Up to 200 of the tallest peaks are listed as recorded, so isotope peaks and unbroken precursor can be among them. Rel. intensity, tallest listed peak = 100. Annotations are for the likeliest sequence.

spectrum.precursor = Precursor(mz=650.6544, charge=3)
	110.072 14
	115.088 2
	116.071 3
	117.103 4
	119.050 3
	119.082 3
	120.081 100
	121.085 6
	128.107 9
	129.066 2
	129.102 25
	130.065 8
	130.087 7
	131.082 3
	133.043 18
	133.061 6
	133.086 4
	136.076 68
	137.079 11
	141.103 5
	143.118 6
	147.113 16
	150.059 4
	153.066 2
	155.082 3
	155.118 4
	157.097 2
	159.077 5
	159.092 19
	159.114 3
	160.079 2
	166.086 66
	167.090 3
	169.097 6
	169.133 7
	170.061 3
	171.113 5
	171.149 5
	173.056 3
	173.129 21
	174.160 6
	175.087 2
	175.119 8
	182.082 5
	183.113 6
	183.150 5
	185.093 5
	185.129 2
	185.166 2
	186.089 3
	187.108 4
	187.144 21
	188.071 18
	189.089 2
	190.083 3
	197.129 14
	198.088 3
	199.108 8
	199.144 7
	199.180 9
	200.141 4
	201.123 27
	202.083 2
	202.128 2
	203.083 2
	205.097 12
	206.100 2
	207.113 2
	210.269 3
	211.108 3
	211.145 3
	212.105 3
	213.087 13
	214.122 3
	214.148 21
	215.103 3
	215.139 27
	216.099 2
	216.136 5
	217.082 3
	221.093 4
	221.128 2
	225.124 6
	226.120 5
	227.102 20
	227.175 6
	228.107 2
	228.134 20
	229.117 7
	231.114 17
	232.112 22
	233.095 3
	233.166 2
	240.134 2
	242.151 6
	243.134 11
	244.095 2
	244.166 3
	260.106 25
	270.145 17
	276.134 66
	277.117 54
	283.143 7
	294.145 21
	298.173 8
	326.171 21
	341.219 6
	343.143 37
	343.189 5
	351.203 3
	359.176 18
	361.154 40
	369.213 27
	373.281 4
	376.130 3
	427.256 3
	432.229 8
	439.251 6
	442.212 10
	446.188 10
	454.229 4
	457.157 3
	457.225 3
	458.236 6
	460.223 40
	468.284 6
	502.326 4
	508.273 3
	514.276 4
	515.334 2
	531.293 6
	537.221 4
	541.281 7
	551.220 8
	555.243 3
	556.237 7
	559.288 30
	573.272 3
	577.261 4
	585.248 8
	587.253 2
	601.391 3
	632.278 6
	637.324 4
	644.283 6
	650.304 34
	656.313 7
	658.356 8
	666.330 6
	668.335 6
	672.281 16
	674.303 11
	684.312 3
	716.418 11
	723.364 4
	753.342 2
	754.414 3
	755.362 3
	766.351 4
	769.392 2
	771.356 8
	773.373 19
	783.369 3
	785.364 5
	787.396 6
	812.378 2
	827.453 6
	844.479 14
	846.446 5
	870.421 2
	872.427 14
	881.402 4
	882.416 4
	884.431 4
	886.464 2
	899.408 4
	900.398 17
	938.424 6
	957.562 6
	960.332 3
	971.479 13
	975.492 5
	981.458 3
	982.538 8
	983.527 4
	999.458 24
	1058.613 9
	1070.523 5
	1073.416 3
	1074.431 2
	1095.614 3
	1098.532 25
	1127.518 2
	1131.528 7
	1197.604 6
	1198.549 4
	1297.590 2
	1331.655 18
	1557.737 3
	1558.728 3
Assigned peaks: y1 = 166.086, y2 = 294.145, b2 = 201.123, b3 = 361.154, b4 = 460.223, b5 = 559.288, b6 = 658.356, b8 = 886.464, b12 = 1331.655, b12^2 = 666.330, b14 = 1557.737, y2-H2O = 276.134, y2-NH3 = 277.117, b2-H2O = 183.113, b3-H2O = 343.143, b4-H2O = 442.212, b5-H2O = 541.281, b16-NH3^2 = 884.431, a2 = 173.129, a4 = 432.229, a5 = 531.293, internal PEV = 326.171, internal C[Carbamidomethyl]VV = 359.176, internal VVDI = 427.256, internal SKDD = 446.188, internal PEVQ = 454.229, internal DDPE = 457.157, Imm-F = 120.081, Imm-C(cam) = 133.043, Imm-F 13C = 121.085, y1 13C = 167.090, b2 13C = 202.128, b14 13C = 1558.728
Best hit: VTC[Carbamidomethyl]VVVDISKDDPEVQF (confidence 0.99)
Modifications: carbamidomethylation on C3
Monoisotopic mass: 1948.9452 Da
Neutral mass: 1948.941 Da
Residues the ladder does not order: V1-T2, D7-I8, S9-D12, P13-E14

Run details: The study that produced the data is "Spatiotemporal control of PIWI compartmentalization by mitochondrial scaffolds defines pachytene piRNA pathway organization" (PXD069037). The biological material was derived from Mus musculus. Sample details: material: testis; genotype: wild type; time: adult; extract: immunoprecipitate. Proteins were subjected to digestion with trypsin. Instrument | Q Exactive. Where isotope peaks gave a fragment's charge, it was converted to its singly charged m/z.